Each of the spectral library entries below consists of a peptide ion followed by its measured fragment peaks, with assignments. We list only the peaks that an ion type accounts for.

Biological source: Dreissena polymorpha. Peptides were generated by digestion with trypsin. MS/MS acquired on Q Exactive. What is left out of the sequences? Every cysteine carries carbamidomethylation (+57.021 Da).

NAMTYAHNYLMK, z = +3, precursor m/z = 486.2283
[
1. 104.053=66 = imm(M)
2. 110.071=69 = imm(H)
3. 129.102=68 = y1-H2O
4. 130.086=47 = y1-NH3
5. 136.076=72 = imm(Y)
6. 147.113=76 = y1
7. 158.092=100 = a2
8. 186.087=33 = b2
9. 205.100=20 = int(MT-CO)
10. 209.103=20 = int(AH)
11. 233.095=9 = int(MT)
12. 237.123=59 = int(TY-CO)
13. 252.108=7 = int(HN)
14. 265.118=8 = int(TY)
15. 278.152=50 = y2
16. 323.144=7 = int(AHN)
17. 391.194=10 = int(NYL)
18. 403.204=40 = y6^2
19. 415.170=8 = int(HNY)
20. 438.721=40 = y7^2
21. 520.255=9 = y8^2
22. 554.301=9 = y4
23. 570.776=8 = y9^2
24. 636.299=7 = y10^2
25. 668.349=34 = y5
26. 805.406=36 = y6
27. 876.431=39 = y7
28. 1039.493=8 = y8
]
P(correct): 0.99

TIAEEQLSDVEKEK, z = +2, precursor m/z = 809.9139
[
1. 129.102=37 = y1-H2O
2. 130.086=4 = y1-NH3
3. 147.112=17 = y1
4. 173.092=5 = int(AE-CO)
5. 187.144=100 = a2
6. 201.087=14 = int(AE)
7. 215.139=49 = b2
8. 258.109=4 = int(EQ)
9. 258.144=7 = y2-H2O
10. 286.175=20 = b3
11. 330.130=4 = int(AEE)
12. 404.251=12 = y3
13. 415.218=5 = b4
14. 458.184=4 = int(AEEQ)
15. 533.295=6 = y4
16. 632.364=13 = y5
17. 702.845=4 = y12^2
18. 834.422=38 = y7
19. 947.504=26 = y8
20. 1058.528=7 = y9-NH3
21. 1075.558=6 = y9
22. 1204.604=20 = y10
23. 1333.654=12 = y11
24. 1404.683=35 = y12
]
P(correct): 0.99

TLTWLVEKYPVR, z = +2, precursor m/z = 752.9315
[
1. 136.076=17 = imm(Y)
2. 159.091=35 = imm(W)
3. 175.119=34 = y1
4. 187.144=74 = a2
5. 197.128=7 = b2-H2O
6. 215.139=43 = b2
7. 260.140=15 = int(TW-CO)
8. 272.174=15 = int(WL-CO)
9. 288.134=33 = int(TW)
10. 298.176=19 = b3-H2O
11. 300.171=8 = int(WL)
12. 316.187=23 = b3
13. 371.240=29 = y3
14. 383.208=6 = int(LTW-H2O)
15. 401.218=15 = int(LTW)
16. 484.256=22 = b4-H2O
17. 502.302=11 = y8^2
18. 534.305=27 = y4
19. 595.342=12 = y9^2
20. 597.339=9 = b5-H2O
21. 615.352=5 = b5
22. 645.863=17 = y10^2
23. 662.398=31 = y5
24. 791.442=60 = y6
25. 890.510=100 = y7
26. 1003.593=75 = y8
27. 1189.672=35 = y9
28. 1290.723=35 = y10
]
P(correct): 0.99

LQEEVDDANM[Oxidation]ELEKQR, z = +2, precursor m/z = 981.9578
[
1. 175.119=45 = y1
2. 225.123=33 = b2-NH3
3. 242.149=100 = b2
4. 258.109=6 = int(QE)
5. 303.177=30 = y2
6. 371.192=35 = b3
7. 387.148=8 = int(QEE)
8. 431.271=48 = y3
9. 500.234=30 = b4
10. 560.317=36 = y4
11. 599.303=7 = b5
12. 673.396=26 = y5
13. 732.344=11 = y12^2
14. 802.440=29 = y6
15. 885.471=9 = y7-CH4SO
16. 949.477=13 = y7
17. 973.441=8 = prec-NH3^2
18. 999.516=34 = y8-CH4SO
19. 1063.506=25 = y8
20. 1070.561=38 = y9-CH4SO
21. 1134.550=33 = y9
22. 1185.584=36 = y10-CH4SO
23. 1249.581=32 = y10
24. 1300.601=63 = y11-CH4SO
25. 1347.571=11 = y11-NH3
26. 1364.610=62 = y11
27. 1399.679=33 = y12-CH4SO
28. 1463.673=29 = y12
29. 1592.715=18 = y13
30. 1657.756=42 = y14-CH4SO
31. 1721.760=29 = y14
]
P(correct): 0.99

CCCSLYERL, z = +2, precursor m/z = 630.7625
[
1. 133.043=70 = a1
2. 136.076=37 = imm(Y)
3. 271.176=10 = y2-NH3
4. 288.203=24 = y2
5. 293.072=12 = a2
6. 321.068=43 = b2
7. 417.244=15 = y3
8. 481.099=13 = b3
9. 580.308=64 = y4
10. 693.395=31 = y5
11. 780.424=74 = y6
12. 940.454=100 = y7
13. 1100.488=16 = y8
]
P(correct): 0.99

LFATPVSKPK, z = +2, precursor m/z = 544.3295
[
1. 84.081=35 = imm(K-NH3)
2. 86.097=100 = imm(L/I)
3. 120.081=36 = imm(F)
4. 129.102=53 = y1-H2O
5. 130.086=9 = y1-NH3
6. 147.113=11 = y1
7. 233.165=52 = a2
8. 244.165=16 = y2
9. 261.160=32 = b2
10. 284.160=11 = int(PVS)
11. 328.211=11 = y6^2
12. 332.195=12 = b3
13. 412.256=18 = int(PVSK)
14. 459.292=8 = y4
15. 655.413=40 = y6
16. 756.459=8 = y7
17. 827.502=21 = y8
18. 974.562=3 = y9
]
P(correct): 0.99